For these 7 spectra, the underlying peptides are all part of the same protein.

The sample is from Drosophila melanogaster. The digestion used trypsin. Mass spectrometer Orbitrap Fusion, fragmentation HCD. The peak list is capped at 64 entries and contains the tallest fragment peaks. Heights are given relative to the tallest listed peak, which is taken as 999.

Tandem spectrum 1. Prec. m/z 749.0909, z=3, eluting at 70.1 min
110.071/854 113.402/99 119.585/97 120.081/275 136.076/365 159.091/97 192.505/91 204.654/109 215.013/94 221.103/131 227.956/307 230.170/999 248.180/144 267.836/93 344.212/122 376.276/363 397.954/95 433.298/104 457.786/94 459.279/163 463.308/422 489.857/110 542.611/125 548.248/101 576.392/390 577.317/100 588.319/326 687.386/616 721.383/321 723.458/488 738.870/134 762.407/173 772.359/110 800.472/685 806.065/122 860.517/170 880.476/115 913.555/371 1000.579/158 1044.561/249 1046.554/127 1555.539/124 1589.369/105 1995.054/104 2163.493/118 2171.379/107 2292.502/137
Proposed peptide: (+229.16)-QTEVLLSQQEHFLSK(+229.16), 0.99
Identified fragments:
- 110.071: imm H
- 120.081: imm F
- 230.170: tag ion
- 376.276: y_1
- 459.279: b_2
- 463.308: y_2
- 576.392: y_3
- 588.319: b_3
- 687.386: b_4
- 723.458: y_4
- 800.472: b_5
- 860.517: y_5
- 913.555: b_6
- 1000.579: b_7

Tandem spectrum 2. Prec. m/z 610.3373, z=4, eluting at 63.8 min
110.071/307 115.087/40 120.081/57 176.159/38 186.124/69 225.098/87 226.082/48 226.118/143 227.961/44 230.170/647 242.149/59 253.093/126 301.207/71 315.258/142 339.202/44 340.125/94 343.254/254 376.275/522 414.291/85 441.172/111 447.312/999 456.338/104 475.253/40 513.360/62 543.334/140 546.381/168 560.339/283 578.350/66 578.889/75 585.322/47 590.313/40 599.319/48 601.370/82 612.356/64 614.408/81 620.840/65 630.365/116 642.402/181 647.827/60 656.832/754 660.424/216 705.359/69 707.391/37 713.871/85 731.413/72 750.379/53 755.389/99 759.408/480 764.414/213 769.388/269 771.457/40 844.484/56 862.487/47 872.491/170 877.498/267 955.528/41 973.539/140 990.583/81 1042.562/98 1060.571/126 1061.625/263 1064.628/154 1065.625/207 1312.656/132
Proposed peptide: (+229.16)-ALESEITSHDPQLQNVAK(+229.16), 0.99
Identified fragments:
- 110.071: imm H
- 225.098: internal-SH
- 226.118: internal-PQ
- 230.170: tag ion
- 242.149: internal-QL
- 253.093: internal-HD
- 301.207: b_1
- 339.202: internal-PQL
- 340.125: internal-SHD
- 376.275: y_1
- 414.291: b_2
- 441.172: internal-TSHD
- 447.312: y_2
- 543.334: b_3
- 546.381: y_3
- 590.313: b_9-H2O^2+
- 599.319: b_9^2+
- 612.356: b_4-H2O
- 630.365: b_4
- 647.827: b_10-H2O^2+
- 656.832: b_10^2+
- 660.424: y_4
- 705.359: b_11^2+
- 731.413: a_5
- 759.408: b_5
- 769.388: b_12^2+
- 771.457: y_5-NH3
- 872.491: b_6
- 955.528: b_7-H2O
- 973.539: b_7
- 1042.562: b_8-H2O
- 1060.571: b_8
- 1312.656: b_10

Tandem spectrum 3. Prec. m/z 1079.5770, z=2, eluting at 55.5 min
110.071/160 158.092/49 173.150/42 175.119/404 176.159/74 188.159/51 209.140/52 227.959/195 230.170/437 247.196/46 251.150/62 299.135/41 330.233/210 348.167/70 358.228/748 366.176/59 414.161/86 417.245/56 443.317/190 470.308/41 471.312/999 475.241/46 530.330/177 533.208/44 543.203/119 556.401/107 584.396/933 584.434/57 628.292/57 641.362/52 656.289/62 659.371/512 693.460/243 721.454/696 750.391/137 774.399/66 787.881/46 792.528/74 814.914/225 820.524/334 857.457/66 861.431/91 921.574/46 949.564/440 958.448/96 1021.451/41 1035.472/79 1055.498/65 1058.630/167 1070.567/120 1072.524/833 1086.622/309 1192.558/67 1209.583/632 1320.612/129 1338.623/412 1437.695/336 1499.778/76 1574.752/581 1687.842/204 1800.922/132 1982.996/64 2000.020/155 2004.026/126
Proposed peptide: (+229.16)-QLLHVEHPNSDEILER, 0.99
Identified fragments:
- 110.071: imm H
- 158.092: y_1-NH3
- 175.119: y_1
- 230.170: tag ion
- 251.150: internal-LH
- 299.135: internal-PNS
- 330.233: a_1
- 348.167: internal-HVE-H2O
- 358.228: b_1
- 366.176: internal-HVE
- 414.161: internal-PNSD
- 417.245: y_3
- 443.317: a_2
- 471.312: b_2
- 530.330: y_4
- 543.203: internal-PNSDE
- 556.401: a_3
- 584.396: b_3
- 641.362: y_5-H2O
- 656.289: internal-PNSDEI
- 659.371: y_5
- 693.460: a_4
- 721.454: b_4
- 750.391: b_11^2+
- 774.399: y_6
- 787.881: y_13^2+
- 792.528: a_5
- 814.914: b_12^2+
- 820.524: b_5
- 861.431: y_7
- 921.574: a_6
- 949.564: b_6
- 958.448: y_8-NH3
- 1055.498: y_9-NH3
- 1058.630: a_7
- 1070.567: precursor-H2O^2+
- 1072.524: y_9
- 1086.622: b_7
- 1192.558: y_10-NH3
- 1209.583: y_10
- 1320.612: y_11-H2O
- 1338.623: y_11
- 1437.695: y_12
- 1499.778: b_11
- 1574.752: y_13
- 1687.842: y_14
- 1800.922: y_15

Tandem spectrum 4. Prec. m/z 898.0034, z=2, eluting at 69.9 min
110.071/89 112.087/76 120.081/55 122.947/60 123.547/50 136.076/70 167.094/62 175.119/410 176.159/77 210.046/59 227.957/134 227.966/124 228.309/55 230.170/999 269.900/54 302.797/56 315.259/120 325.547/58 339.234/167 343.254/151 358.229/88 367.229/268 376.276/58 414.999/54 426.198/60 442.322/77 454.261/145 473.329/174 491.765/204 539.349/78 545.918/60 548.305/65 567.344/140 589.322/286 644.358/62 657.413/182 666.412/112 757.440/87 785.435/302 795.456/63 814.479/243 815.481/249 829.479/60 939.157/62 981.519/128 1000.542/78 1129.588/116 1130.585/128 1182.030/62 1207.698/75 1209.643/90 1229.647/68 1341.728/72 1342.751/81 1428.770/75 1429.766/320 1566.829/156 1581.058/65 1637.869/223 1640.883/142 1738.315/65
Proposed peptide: (+229.16)-HSLVEADINILGER, 0.99
Identified fragments:
- 110.071: imm H
- 112.087: imm R-NH3
- 175.119: y_1
- 230.170: tag ion
- 339.234: a_1
- 367.229: b_1
- 454.261: b_2
- 491.765: y_9-H2O^2+
- 539.349: a_3
- 567.344: b_3
- 666.412: b_4
- 795.456: b_5
- 814.479: y_7
- 815.481: y_7 isotope
- 981.519: b_7
- 1000.542: y_9
- 1129.588: y_10
- 1130.585: y_10 isotope
- 1341.728: y_12
- 1428.770: y_13

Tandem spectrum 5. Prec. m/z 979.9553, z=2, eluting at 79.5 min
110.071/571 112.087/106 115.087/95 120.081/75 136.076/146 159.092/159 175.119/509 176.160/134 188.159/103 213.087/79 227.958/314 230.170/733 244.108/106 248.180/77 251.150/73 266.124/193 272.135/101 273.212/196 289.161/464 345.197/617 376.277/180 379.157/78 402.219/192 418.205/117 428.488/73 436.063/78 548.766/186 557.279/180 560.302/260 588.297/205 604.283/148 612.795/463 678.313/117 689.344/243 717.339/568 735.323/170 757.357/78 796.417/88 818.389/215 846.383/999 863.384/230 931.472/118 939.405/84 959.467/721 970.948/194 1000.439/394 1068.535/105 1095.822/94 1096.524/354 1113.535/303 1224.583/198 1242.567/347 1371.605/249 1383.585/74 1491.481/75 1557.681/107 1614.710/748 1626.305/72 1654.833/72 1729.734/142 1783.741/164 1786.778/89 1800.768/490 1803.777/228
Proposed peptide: (+229.16)-DGWEELHQMWENR, 0.99
Identified fragments:
- 110.071: imm H
- 112.087: imm R-NH3
- 159.092: imm W
- 175.119: y_1
- 230.170: tag ion
- 244.108: internal-GW
- 251.150: internal-LH
- 266.124: internal-HQ
- 272.135: y_2-NH3
- 289.161: y_2
- 345.197: b_1
- 402.219: b_2
- 418.205: y_3
- 548.766: b_7^2+
- 560.302: a_3
- 588.297: b_3
- 604.283: y_4
- 612.795: b_8^2+
- 678.313: b_9^2+
- 689.344: a_4
- 717.339: b_4
- 735.323: y_5
- 818.389: a_5
- 846.383: b_5
- 863.384: y_6
- 931.472: a_6
- 959.467: b_6
- 970.948: precursor-H2O^2+
- 1000.439: y_7
- 1068.535: a_7
- 1096.524: b_7
- 1224.583: b_8
- 1242.567: y_9
- 1371.605: y_10
- 1557.681: y_11
- 1614.710: y_12

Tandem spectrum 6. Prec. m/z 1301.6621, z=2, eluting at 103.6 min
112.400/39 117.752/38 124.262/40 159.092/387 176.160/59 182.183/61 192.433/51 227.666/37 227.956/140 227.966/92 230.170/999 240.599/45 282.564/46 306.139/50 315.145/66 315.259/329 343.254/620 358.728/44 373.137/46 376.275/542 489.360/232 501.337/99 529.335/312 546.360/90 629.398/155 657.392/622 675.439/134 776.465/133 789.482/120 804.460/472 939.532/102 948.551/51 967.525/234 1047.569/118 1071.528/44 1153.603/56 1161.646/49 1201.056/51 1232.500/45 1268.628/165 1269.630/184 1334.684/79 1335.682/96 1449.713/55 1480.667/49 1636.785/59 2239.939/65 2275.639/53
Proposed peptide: (+229.16)-LWQFYWDTADEENWIK(+229.16), 0.90
Identified fragments:
- 159.092: imm W
- 230.170: tag ion
- 315.145: internal-WQ
- 315.259: a_1
- 343.254: b_1
- 373.137: internal-EEN
- 376.275: y_1
- 489.360: y_2
- 501.337: a_2
- 529.335: b_2
- 629.398: a_3
- 657.392: b_3
- 675.439: y_3
- 776.465: a_4
- 789.482: y_4
- 804.460: b_4
- 939.532: a_5
- 967.525: b_5
- 1047.569: y_6
- 1153.603: b_6
- 1268.628: b_7
- 1269.630: b_7 isotope
- 1334.684: y_9
- 1335.682: y_9 isotope
- 1449.713: y_10

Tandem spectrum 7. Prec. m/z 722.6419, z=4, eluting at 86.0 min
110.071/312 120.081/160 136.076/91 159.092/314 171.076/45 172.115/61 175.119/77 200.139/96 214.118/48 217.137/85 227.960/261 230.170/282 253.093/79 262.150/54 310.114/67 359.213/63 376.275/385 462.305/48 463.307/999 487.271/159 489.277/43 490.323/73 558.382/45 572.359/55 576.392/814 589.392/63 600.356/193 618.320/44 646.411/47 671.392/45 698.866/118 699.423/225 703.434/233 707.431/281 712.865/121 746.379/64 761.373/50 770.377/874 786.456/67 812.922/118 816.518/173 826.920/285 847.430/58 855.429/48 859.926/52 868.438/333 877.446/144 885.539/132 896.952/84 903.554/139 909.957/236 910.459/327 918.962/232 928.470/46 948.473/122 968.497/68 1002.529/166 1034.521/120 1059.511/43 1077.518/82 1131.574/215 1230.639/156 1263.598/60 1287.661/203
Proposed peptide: (+229.16)-EQIVSTDEVGHDLTTVNLMLSK(+229.16), 0.99
Identified fragments:
- 110.071: imm H
- 214.118: internal-VN
- 230.170: tag ion
- 253.093: internal-HD
- 310.114: internal-GHD
- 359.213: b_1
- 376.275: y_1
- 463.307: y_2
- 487.271: b_2
- 558.382: y_3-H2O
- 572.359: a_3
- 576.392: y_3
- 600.356: b_3
- 699.423: b_4
- 707.431: y_4
- 712.865: b_11^2+
- 761.373: b_12-H2O^2+
- 770.377: b_12^2+
- 786.456: b_5
- 826.920: b_13^2+
- 868.438: b_14-H2O^2+
- 877.446: b_14^2+
- 918.962: b_15-H2O^2+
- 968.497: b_16-H2O^2+
- 1002.529: b_7
- 1034.521: b_17^2+
- 1131.574: b_8
- 1230.639: b_9
- 1287.661: b_10

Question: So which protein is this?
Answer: Spectrin beta chain (beta-Spec, Q00963).